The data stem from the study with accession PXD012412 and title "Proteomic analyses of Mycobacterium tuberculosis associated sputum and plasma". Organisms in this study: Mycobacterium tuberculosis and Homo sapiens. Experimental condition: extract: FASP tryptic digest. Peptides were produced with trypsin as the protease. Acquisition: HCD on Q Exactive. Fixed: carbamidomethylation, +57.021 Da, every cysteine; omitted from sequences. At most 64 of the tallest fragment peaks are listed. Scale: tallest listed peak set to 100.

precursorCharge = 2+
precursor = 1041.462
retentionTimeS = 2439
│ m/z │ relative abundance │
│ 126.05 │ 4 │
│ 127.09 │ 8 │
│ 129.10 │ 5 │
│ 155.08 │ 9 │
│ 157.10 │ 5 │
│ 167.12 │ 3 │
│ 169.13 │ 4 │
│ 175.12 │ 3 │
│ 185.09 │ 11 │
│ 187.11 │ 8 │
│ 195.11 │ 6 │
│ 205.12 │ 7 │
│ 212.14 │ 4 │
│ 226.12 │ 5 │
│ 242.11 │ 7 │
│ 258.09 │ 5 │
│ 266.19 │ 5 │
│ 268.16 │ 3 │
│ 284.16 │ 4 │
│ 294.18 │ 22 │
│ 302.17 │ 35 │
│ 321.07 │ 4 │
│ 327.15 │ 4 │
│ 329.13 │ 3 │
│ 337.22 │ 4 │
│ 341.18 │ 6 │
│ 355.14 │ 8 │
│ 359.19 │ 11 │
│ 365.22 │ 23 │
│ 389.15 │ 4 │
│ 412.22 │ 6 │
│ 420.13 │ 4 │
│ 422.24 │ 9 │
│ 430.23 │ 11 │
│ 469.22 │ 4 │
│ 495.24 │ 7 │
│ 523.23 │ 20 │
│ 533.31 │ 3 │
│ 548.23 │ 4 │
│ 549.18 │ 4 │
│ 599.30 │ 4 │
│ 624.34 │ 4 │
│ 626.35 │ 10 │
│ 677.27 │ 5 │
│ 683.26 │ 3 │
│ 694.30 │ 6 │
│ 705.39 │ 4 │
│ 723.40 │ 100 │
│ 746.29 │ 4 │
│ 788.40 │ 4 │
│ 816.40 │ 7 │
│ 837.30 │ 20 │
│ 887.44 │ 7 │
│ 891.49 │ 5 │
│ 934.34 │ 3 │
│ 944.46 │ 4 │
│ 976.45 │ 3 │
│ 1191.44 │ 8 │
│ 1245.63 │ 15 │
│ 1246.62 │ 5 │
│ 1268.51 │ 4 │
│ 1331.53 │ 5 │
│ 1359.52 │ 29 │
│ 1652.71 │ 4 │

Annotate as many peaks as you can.
205.12 y2 +SV | 302.17 y3 +P | 359.19 y4 +G | 430.23 y5 +A | 626.35 y7 +PV | 723.40 y8 +P | 891.49 y10 +PA | 1245.63 y13 +PPC | 548.23 b4 | 677.27 b5 +E | 837.30 b6 +C | 1191.44 b9 +PPC | 1359.52 b11 +PA | 187.11 y2-18 | 284.16 y3-18 | 341.18 y4-18 | 412.22 y5-18 | 705.39 y8-18 | 1331.53 a11 | 127.09 internal GP-28 | 155.08 internal GP | 157.10 internal PS-28 | 167.12 internal PP-28 | 185.09 internal PS | 195.11 internal PP | 226.12 internal AGP | 242.11 internal GPS | 258.09 internal CP | 268.16 internal PVA | 294.18 internal PPV | 321.07 internal CC | 329.13 internal CPA | 355.14 internal CPP | 365.22 internal APPV | 389.15 internal CVE | 420.13 internal CCV | 422.24 internal PPVAG | 523.23 internal PPCPA | 533.31 internal PAPPVA | 549.18 internal CCVE

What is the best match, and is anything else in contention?
KCCVECPPCPAPPVAGPSV
Confidence in the match: 99%

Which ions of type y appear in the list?
y2, y3, y4, y5, y7, y8, y10 and y13.

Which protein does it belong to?
Immunoglobulin heavy constant gamma 2 (IGHG2, P01859, Homo sapiens), residues 101 to 119.

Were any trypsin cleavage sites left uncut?
1, C-terminal to K1.

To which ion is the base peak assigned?
The annotation at m/z 723.40 is y8, which stands for the last 8 residues (PPVAGPSV), charge 1+.